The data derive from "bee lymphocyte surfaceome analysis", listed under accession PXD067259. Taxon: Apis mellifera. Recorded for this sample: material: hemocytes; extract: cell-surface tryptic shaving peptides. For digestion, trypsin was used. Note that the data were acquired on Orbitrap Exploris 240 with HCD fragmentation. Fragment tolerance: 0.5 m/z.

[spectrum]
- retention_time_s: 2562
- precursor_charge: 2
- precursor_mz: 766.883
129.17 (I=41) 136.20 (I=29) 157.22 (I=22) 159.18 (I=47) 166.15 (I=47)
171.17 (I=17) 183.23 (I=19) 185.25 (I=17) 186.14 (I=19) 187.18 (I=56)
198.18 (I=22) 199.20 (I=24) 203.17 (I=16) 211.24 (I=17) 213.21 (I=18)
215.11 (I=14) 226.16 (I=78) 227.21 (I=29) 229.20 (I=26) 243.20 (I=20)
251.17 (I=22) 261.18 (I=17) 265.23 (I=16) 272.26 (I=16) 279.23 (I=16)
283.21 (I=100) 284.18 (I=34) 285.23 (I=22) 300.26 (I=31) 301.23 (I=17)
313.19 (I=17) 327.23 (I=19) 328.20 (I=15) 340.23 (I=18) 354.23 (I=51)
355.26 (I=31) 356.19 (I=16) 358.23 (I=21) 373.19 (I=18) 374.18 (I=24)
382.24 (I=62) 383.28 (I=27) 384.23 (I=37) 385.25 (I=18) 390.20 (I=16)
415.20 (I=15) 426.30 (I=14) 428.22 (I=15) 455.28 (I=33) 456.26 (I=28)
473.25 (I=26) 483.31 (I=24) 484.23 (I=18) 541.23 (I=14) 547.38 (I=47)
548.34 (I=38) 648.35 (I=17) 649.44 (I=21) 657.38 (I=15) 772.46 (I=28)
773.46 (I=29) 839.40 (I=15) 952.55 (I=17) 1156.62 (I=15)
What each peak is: y1 166.15, y2 265.23, y5 547.38, y6 648.35, b2 187.18, b3 300.26, b4 415.20, b8 772.46, b6-H2O 541.23, a2 159.18, a3 272.26
Putative peptide: DAIDSGNVITPQGVF (confident, 99%)
Mods: none | Elemental formula: C67H105N17O24 | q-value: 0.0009 | From protein: Hexamerin 110 (Hex110, A0A7M6UMR7) | Taxon: Apis mellifera | Specificity: one end was not made by the enzyme